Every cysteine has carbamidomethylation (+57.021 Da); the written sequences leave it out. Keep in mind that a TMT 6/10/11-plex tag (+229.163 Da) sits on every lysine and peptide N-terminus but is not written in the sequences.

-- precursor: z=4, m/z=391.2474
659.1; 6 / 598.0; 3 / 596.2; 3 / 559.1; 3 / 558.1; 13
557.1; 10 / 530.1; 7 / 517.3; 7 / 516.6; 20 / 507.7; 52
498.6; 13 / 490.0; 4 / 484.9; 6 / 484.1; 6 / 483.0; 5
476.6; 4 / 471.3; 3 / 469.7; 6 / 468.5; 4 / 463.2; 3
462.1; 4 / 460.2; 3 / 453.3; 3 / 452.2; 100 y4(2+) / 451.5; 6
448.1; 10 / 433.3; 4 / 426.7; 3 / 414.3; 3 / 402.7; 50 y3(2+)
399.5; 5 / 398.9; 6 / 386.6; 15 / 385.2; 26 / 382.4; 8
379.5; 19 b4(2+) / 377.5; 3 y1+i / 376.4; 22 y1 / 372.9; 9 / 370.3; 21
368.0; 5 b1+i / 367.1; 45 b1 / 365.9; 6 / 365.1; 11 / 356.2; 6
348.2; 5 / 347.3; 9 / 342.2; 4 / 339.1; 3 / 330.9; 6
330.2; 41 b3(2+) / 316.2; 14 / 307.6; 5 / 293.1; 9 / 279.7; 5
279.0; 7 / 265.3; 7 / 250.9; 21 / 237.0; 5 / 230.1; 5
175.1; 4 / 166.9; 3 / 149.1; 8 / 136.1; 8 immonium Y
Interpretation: HYEVAKK (98%)
PTMs: only the fixed ones
Molecular formula: C64[13C]12H123N14[15N]3O17
Calculated mass: 1560.9596 Da
Mass error: +0.5 ppm
Explained intensity: 40%
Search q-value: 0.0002
Species: Mus musculus
Observed mass: 1560.960 Da
Stretches of unproven order: Y2-E3, A5-K6

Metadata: The specimen is from Mus musculus. Enzyme: trypsin. Fragmentation was carried out by CID. Fragments were measured at unit resolution, so match them within 0.5 m/z.